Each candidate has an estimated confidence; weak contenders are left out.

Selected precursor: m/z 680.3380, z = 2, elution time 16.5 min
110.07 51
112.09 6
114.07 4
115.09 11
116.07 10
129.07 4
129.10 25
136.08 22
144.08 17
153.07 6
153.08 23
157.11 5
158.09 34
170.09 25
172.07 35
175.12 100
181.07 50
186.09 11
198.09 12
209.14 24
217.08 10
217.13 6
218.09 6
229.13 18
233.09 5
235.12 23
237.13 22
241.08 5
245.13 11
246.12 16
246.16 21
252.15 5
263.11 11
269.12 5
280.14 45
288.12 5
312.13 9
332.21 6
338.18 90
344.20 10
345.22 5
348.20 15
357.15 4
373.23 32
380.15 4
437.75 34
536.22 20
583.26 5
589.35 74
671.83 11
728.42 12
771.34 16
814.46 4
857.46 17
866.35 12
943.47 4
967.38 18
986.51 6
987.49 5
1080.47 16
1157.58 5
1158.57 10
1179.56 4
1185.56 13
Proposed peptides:
1. [+57.0215]-GGGQEERPFVAR	uncertain, 40%
Matched peaks: 112.09 is imm(R-NH3); 144.08 is a2; 157.11 is y1-H2O; 158.09 is y1-NH3; 172.07 is b2; 175.12 is y1; 229.13 is y2-NH3; 246.16 is y2; 344.20 is internal PFV; 345.22 is y3; 357.15 is b4; 373.23 is y6²⁺; 437.75 is y7²⁺; 589.35 is y5; 671.83 is precursor-NH3²⁺; 728.42 is y6-NH3; 771.34 is b7; 857.46 is y7-NH3; 986.51 is y8-NH3; 1157.58 is a11; 1185.56 is b11

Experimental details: The sample originates from Homo sapiens. Sample conditions: strain: HEK293T; material: cells; treatment: RAD52-FLAG bait; extract: anti-FLAG immunoprecipitation. Digestion was done with trypsin. Instrument: Q Exactive; fragmentation: HCD.